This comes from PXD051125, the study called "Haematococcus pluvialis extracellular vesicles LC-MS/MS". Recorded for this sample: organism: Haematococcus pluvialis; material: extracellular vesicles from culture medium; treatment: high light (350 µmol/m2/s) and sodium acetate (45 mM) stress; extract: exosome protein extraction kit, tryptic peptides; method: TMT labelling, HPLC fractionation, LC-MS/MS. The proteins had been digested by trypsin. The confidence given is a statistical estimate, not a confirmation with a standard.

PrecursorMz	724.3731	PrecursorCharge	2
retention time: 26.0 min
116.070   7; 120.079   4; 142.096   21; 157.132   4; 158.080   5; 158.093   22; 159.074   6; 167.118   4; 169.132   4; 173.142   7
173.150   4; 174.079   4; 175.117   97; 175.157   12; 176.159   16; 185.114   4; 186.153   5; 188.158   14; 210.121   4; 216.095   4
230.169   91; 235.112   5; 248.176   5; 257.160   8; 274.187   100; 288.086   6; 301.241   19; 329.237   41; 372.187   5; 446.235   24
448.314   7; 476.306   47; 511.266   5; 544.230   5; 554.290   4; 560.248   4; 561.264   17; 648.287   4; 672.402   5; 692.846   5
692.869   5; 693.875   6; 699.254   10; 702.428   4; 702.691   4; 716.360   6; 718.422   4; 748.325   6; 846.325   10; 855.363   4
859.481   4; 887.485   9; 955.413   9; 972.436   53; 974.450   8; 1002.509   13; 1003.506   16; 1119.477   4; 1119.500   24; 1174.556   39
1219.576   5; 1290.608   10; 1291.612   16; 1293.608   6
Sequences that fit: {"[TMT6plex]-VFPQGEDGDVR": 0.99}
Modified residues: a TMT 6/10/11-plex tag on the N-terminus | Elemental formula: C60[13C]4H99N16[15N]O21 | Error: +0.7 ppm | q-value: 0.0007 | From protein: LIMR family protein (HaLaN_04195, A0A699YMN0) | Protein positions: 234-244 | Neutral mass: 1446.732 Da | Order not fixed by the main ion series: P3-E6, G8-D9
Peaks accounted for: y1 (175.117); y2 (274.187); y4 (446.235); y5 (561.264); y9 (972.436); y10 (1119.500); y10^2 (560.248); b1 (329.237); b2 (476.306); b6 (887.485); b7 (1002.509); b9 (1174.556); y1-NH3 (158.093); y2-NH3 (257.160); y3-NH3 (372.187); y5-NH3 (544.230); y9-NH3 (955.413); a1 (301.241); a2 (448.314); a6 (859.481); imm(F) (120.079); tag ion (230.169); b7 13C (1003.506)